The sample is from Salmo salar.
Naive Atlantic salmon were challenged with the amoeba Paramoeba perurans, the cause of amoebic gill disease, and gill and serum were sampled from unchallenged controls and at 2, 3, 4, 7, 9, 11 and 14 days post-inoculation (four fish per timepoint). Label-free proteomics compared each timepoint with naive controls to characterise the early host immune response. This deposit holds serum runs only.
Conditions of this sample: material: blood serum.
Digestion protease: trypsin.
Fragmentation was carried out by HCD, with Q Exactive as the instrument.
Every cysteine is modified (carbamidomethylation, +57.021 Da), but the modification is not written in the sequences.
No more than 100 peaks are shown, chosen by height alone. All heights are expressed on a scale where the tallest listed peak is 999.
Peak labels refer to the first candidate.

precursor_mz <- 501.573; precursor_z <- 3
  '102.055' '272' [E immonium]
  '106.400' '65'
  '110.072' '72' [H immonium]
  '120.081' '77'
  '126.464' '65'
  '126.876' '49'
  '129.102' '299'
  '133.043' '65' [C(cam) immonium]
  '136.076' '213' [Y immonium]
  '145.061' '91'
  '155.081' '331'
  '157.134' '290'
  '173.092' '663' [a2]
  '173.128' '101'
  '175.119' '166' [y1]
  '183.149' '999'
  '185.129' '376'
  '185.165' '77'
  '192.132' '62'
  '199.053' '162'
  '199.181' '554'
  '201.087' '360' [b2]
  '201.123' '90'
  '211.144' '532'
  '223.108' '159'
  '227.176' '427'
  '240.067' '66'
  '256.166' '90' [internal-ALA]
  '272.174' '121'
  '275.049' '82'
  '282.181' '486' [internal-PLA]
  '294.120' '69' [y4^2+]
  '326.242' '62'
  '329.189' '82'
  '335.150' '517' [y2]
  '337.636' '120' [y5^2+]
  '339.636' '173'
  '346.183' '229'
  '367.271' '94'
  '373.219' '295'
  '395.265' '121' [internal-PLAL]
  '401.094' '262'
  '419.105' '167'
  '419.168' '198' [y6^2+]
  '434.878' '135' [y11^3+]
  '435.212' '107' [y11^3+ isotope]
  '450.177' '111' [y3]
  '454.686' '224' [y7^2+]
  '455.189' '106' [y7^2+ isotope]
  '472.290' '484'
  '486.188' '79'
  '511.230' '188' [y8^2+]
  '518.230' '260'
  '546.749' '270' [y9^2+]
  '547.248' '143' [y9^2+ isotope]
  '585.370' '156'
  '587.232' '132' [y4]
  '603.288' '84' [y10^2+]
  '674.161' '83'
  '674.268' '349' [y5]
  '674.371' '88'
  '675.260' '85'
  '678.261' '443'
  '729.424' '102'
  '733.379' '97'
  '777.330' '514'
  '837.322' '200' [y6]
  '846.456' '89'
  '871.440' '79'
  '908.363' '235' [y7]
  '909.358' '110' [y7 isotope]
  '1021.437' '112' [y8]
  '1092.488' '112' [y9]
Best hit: AEPLALAYSHDCR 99%
Chemical formula: C64H99N19O21S
Calculated monoisotopic mass: 1501.6984 Da
Backbone bonds with an ion: 11 of 12
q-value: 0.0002
Protein: Apolipoprotein B-100 (apoba, A0A1S3SQ44)
Location: 1897-1909
Species: Salmo salar
Order not shown by the fragments: A1-E2